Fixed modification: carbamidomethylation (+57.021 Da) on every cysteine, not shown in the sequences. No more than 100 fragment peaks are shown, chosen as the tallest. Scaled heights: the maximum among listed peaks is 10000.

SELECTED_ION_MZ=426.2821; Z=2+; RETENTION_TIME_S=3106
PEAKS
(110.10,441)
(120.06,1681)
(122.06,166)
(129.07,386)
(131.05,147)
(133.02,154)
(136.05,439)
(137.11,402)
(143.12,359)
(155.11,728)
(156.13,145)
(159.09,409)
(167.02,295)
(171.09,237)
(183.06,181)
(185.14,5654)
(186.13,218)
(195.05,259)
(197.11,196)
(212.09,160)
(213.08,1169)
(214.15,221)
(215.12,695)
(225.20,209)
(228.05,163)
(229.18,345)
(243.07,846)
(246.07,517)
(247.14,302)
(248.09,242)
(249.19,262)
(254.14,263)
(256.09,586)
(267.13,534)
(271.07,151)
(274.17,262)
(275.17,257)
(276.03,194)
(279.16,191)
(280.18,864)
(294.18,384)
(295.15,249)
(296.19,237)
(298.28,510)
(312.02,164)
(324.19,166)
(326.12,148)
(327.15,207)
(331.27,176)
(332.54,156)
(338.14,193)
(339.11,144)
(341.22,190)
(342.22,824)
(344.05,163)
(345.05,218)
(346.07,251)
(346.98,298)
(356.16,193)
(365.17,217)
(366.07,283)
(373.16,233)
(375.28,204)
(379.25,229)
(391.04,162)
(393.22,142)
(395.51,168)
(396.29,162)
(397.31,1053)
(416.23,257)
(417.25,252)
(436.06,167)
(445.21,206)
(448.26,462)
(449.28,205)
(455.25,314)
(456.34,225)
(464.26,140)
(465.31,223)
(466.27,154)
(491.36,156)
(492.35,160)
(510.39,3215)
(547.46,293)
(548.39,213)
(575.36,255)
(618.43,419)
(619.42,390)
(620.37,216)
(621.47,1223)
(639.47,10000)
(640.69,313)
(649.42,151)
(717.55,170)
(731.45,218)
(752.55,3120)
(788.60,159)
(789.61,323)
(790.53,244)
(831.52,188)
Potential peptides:
- VLELVLR(+10.01)	99%
PTMs: a heavy SILAC label on R7; Chemical formula: C33[13C]6H72N6[15N]4O10; Monoisotopic mass: 850.5516 Da; Mass error: -2.2 ppm; Intensity explained: 53%; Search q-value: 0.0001; Precursor neutral mass: 850.550 Da; Order not shown by the fragments: L6-R7
Matched peaks: 639.47 [y5]; 185.14 [y1 or a2]; 510.39 [y4]; 752.55 [y6]; 621.47 [y5-H2O]; 213.08 [b2]; 397.31 [y3]; 280.18 [y2-H2O]; 342.22 [b3]; 298.28 [y2]; 455.25 [b4]; 379.25 [y3-H2O]

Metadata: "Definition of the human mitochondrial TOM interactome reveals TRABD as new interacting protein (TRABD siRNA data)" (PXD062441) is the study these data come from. Sample: Homo sapiens. Experimental condition: strain: HEK293 Flp-In T-REx; material: whole cell lysate; medium: SILAC DMEM high glucose with 10% dialyzed FBS; time: 72 h after siRNA transfection; silac mix: TRABD siRNA versus non-targeting siRNA. Protease used: trypsin. Acquisition details: instrument Orbitrap Ascend, fragmentation HCD. Fragment masses are of low resolution, good to about 0.5 m/z.